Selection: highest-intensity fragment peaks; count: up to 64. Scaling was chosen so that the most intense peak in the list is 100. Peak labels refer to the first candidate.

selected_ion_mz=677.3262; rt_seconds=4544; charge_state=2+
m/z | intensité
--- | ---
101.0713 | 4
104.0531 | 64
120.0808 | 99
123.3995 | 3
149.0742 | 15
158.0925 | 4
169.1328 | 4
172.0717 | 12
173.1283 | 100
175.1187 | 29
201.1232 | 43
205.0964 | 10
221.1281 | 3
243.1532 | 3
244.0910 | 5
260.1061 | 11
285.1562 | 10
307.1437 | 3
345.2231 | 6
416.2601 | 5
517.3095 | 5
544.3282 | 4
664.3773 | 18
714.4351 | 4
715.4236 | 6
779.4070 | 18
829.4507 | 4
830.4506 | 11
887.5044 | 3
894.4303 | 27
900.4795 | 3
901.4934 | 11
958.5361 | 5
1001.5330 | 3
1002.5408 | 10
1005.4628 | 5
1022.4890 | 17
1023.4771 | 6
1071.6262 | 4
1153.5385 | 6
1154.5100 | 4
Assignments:
| m/z | ion |
|---|---|
| 101.07 | imm Q |
| 104.05 | imm M |
| 120.08 | imm F |
| 158.09 | y1-NH3 |
| 173.13 | a2 |
| 175.12 | y1 |
| 201.12 | b2 |
| 244.09 | int. QD |
| 260.11 | int. MQ |
| 345.22 | y3 |
| 416.26 | y4 |
| 517.31 | y5 |
| 664.38 | y6 |
| 779.41 | y7 |
| 894.43 | y8 |
| 1005.46 | y9-NH3 |
| 1022.49 | y9 |
| 1153.54 | y10 |
Candidate sequences:
1) SLMQDDFTAGLR [0.99]
Formula: C57H92N16O20S
Calculated mass: 1352.6395 Da
Mass error: -1.2 ppm
Matched intensity: 77%
Bond coverage: 9 of 11
Observed mass: 1352.638 Da
Residues whose order the peaks leave open: S1-L2, G10-L11

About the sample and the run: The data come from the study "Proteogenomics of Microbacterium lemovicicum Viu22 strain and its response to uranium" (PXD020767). The sample analysed here came from Microbacterium sp. LEw-1055. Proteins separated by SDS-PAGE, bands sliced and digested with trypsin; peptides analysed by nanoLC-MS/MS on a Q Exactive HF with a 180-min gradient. The sample: strain: Viu22. The digesting enzyme was trypsin. Instrument for these spectra: Q Exactive HF.